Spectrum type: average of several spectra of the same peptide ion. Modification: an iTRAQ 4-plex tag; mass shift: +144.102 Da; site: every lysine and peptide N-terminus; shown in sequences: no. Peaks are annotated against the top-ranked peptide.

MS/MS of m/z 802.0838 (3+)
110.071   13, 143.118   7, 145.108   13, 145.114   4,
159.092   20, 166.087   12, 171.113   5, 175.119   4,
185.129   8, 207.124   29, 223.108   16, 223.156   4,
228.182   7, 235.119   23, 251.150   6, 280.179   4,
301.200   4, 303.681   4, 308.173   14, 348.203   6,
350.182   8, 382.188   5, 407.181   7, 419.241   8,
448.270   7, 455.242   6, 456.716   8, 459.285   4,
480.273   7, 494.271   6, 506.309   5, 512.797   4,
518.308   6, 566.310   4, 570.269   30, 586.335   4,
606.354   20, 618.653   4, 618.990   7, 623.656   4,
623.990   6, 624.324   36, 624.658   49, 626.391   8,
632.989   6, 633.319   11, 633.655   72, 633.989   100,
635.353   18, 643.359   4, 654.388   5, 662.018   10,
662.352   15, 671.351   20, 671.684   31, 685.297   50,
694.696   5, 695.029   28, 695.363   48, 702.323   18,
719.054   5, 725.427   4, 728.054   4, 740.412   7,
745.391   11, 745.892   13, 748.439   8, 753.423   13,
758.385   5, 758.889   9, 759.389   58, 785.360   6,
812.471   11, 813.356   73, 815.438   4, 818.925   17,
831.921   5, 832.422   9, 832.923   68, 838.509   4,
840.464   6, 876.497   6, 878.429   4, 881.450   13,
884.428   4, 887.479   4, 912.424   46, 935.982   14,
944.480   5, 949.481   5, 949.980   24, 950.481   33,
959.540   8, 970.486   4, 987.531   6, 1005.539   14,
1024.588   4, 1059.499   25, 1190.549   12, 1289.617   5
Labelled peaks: 166.09 -> y(1), 223.11 -> y(2), 643.36 -> y(6), 740.41 -> y(7), 887.48 -> y(8), 308.17 -> b(1), 455.24 -> b(2), 570.27 -> b(3), 685.30 -> b(4), 813.36 -> b(5), 912.42 -> b(6), 1059.50 -> b(7), 759.39 -> b(9)^2, 832.92 -> b(10)^2, 881.45 -> b(11)^2, 949.98 -> b(12)^2, 280.18 -> a(1), 785.36 -> a(5), 884.43 -> a(6), 348.20 -> internal PHL, 382.19 -> internal FPH, 419.24 -> internal PHLA, 518.31 -> internal PHLAV, 606.35 -> internal FWK, 654.39 -> internal KFPH, 753.42 -> internal FWKF, 110.07 -> imm. H, 159.09 -> imm. W, 145.11 -> intact tag, 950.48 -> b(12)^2 13C
Rank 1: YFDDQVFWKFPHLAVGF
Confidence in the match: 99%
Modified residues: only the fixed ones
Calculated monoisotopic mass: 2403.2296 Da
Order taken from the database: W8-K9, L13-V15

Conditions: The sample was taken from Plasmodium falciparum. MS2 fragmentation method: HCD.